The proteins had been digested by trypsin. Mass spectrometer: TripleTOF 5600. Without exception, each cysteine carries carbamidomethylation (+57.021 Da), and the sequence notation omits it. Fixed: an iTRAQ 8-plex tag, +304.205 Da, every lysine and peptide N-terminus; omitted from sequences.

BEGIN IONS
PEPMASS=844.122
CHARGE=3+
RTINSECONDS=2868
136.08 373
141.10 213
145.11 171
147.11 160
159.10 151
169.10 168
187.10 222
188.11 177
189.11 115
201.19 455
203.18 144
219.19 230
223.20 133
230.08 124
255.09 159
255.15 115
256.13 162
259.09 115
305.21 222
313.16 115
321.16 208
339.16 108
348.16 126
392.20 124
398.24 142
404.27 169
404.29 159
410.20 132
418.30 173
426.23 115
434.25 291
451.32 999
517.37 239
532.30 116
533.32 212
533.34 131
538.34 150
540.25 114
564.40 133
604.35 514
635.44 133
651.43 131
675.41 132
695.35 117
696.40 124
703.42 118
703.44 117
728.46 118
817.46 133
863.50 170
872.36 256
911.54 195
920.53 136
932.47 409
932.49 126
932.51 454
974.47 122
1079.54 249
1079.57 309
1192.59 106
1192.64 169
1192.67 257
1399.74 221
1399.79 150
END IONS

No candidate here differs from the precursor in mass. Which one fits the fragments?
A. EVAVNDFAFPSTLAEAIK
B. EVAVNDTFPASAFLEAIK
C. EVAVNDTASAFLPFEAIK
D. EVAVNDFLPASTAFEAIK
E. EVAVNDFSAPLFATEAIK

D. Compare the matched b and y ions: 10 for A, 9 for B, 10 for C, 12 for D and 10 for E.

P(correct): 99%
Ions assigned: 305.21 tag ion, 434.25 b1+, 451.32 y1+, 533.32 b2+, 564.40 y2+, 604.35 b3+, 635.44 y3+, 703.42 b4+, 817.46 b5+, 911.54 y5+, 932.49 b6+, 1079.57 b7+, 1192.64 b8+